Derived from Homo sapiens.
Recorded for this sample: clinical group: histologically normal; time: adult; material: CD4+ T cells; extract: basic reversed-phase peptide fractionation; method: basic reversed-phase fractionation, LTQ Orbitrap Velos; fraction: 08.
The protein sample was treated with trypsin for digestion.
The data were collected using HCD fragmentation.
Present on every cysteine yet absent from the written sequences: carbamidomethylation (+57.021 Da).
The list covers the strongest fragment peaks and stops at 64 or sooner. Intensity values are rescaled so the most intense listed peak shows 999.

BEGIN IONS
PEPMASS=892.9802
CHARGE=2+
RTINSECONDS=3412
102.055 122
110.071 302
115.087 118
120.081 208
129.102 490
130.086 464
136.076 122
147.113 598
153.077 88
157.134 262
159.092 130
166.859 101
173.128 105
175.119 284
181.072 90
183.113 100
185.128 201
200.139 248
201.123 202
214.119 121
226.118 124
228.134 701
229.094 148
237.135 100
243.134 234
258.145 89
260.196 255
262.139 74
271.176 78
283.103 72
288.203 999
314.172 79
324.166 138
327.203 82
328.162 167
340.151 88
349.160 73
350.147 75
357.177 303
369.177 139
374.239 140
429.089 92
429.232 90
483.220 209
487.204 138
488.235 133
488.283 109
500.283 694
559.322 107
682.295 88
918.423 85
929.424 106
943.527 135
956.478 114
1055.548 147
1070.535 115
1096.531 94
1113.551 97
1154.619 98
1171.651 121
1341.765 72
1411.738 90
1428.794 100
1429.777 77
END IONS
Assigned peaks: 102.055 (E immonium) | 129.102 (y1-H2O) | 130.086 (y1-NH3) | 147.113 (y1) | 200.139 (a2) | 228.134 (b2) | 258.145 (internal-SGI) | 260.196 (y2) | 357.177 (b3) | 374.239 (y3) | 483.220 (b5-H2O) | 488.283 (y4) | 559.322 (y5) | 943.527 (y8) | 1096.531 (b10-NH3) | 1113.551 (b10) | 1154.619 (y10-NH3) | 1171.651 (y10) | 1341.765 (y12) | 1411.738 (b13) | 1428.794 (y13)
Candidates:
  (+43.01)-AIESGILDRDLANNLK, 0.99
PTMs: carbamylation on the N-terminus | Formula: C75H129N23O27 | Error: +1.7 ppm | Share of listed intensity explained: 40% | Organism: Homo sapiens | Precursor neutral mass: 1783.946 Da | Stretches of unproven order: A1-I2, G5-I6, L7-D8, R9-D10